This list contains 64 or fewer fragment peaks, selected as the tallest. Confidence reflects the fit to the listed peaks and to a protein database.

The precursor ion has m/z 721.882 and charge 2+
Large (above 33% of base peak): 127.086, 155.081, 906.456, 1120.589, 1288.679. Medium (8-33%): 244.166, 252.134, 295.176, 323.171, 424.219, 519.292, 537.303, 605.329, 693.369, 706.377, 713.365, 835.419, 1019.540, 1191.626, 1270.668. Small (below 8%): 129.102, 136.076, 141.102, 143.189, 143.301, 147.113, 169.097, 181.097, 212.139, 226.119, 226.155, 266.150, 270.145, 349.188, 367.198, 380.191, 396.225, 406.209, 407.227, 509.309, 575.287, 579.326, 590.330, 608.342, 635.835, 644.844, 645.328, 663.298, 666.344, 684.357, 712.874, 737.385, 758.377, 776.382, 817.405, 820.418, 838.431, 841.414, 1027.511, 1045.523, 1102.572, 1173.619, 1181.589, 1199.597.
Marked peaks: 127.086 is a2 | 1288.679 is y12 | 155.081 is b2 | 906.456 is y8 | 1120.589 is y10 | 1019.540 is y9 | 244.166 is y2 | 605.329 is y5 | 252.134 is b3 | 1191.626 is y11 | 835.419 is y7 | 323.171 is b4 | 706.377 is y6 | 1270.668 is y12-H2O | 713.365 is p-NH3²⁺ | 424.219 is b5 | 693.369 is y13²⁺ | 537.303 is b6 | 519.292 is b6-H2O | 295.176 is a4 | 712.874 is p-H2O²⁺ | 406.209 is b5-H2O | 684.357 is y13-H2O²⁺ | 407.227 is y3 | 608.342 is b7 | 266.150 is internal PPA | 590.330 is b7-H2O | 136.076 is imm(Y) | 644.844 is y12²⁺ | 226.155 is y2-H2O | 1181.589 is b12-H2O | 509.309 is a6 | 1199.597 is b12 | 270.145 is internal PAT | 129.102 is y1-H2O | 147.113 is y1 | 1173.619 is y11-H2O | 141.102 is internal PA-CO | 838.431 is b9 | 635.835 is y12-H2O²⁺ | 737.385 is b8 | 169.097 is internal PA | 1102.572 is y10-H2O | 367.198 is internal PPAT | 396.225 is a5 | 820.418 is b9-H2O | 817.405 is y7-H2O
Suggested sequence: GPPATLAETPTYPK
Probability: 99%
Modifications: none
Formula: C66H103N15O21
Matched intensity: 93%
Bond coverage: 12 of 13
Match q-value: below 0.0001
Protein match: Nascent polypeptide-associated complex subunit alpha, muscle-specific form (Naca, P70670)
Position in protein: 968-981
Organism: Mus musculus
Residues the ladder does not order: P10-T11

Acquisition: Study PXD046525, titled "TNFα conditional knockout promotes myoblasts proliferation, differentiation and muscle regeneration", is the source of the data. The sample is from Mus musculus. Experimental condition: material: primary myoblasts; genotype: floxed control (Tnf flox); time: 2 days differentiation; extract: nuclear protein fraction. Digestion protease: trypsin. Setup: Orbitrap Exploris 480, HCD.